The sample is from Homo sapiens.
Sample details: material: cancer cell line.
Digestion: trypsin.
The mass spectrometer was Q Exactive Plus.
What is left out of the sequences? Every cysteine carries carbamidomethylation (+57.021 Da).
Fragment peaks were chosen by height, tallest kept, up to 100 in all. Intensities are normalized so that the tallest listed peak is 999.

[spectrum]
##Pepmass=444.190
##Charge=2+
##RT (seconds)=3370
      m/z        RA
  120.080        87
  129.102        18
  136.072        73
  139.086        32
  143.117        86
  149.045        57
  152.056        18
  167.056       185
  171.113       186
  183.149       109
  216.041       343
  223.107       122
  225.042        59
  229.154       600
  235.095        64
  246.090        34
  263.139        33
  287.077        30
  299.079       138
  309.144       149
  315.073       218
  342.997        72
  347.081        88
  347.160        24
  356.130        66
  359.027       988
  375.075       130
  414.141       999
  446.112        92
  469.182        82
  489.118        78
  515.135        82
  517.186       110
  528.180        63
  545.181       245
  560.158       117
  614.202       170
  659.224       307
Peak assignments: 143.117 = a(2), 171.113 = b(2), 216.041 = imm(Y(ph)), 229.154 = y(2), 414.141 = b(3), 446.112 = internal AY(ph)M, 489.118 = internal Y(ph)MN, 517.186 = a(4), 545.181 = b(4), 560.158 = internal AY(ph)MN, 659.224 = b(5)
Assignment: VAY(ph)MNPI - probable, 90%
Calculated monoisotopic mass: 886.3660 Da | Share of listed intensity explained: 50% | Bond coverage: 4 of 6 | Order not shown by the fragments: V1-A2, P6-I7